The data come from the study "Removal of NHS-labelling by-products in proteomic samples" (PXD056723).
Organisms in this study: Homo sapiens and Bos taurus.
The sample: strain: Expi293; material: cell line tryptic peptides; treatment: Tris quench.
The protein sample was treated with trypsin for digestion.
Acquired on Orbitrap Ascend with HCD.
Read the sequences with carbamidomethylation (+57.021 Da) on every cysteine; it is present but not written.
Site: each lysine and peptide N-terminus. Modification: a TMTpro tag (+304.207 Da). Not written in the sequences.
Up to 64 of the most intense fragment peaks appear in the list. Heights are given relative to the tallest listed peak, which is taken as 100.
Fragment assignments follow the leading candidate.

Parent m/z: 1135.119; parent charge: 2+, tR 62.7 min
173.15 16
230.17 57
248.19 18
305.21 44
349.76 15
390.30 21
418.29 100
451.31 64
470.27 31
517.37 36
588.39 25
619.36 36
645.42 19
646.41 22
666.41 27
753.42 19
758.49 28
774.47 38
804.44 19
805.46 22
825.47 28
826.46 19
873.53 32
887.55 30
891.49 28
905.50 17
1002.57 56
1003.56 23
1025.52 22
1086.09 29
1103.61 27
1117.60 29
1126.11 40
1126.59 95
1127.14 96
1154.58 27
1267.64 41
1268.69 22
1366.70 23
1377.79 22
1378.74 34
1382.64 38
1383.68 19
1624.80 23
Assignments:
| m/z | ion |
|---|---|
| 305.21 | intact tag |
| 390.30 | a1+ |
| 418.29 | b1+ |
| 451.31 | y1+ |
| 517.37 | b2+ |
| 646.41 | b3+ |
| 666.41 | y3+ |
| 774.47 | b4+ |
| 887.55 | b5+ |
| 1002.57 | b6+ |
| 1126.11 | parent-H2O++ |
| 1154.58 | y7+ |
| 1267.64 | y8+ |
Sequence: LVEQLDIEETEQSK - near certain, 99%
Mods: only the fixed ones
Theoretical neutral mass: 2268.2346 Da
Matched intensity: 37%
Bonds covered: 9 of 13
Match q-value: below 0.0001
From protein: Small ribosomal subunit protein mS27 (MRPS27, Q92552)
Position in protein: 313-326
Measured neutral mass: 2268.223 Da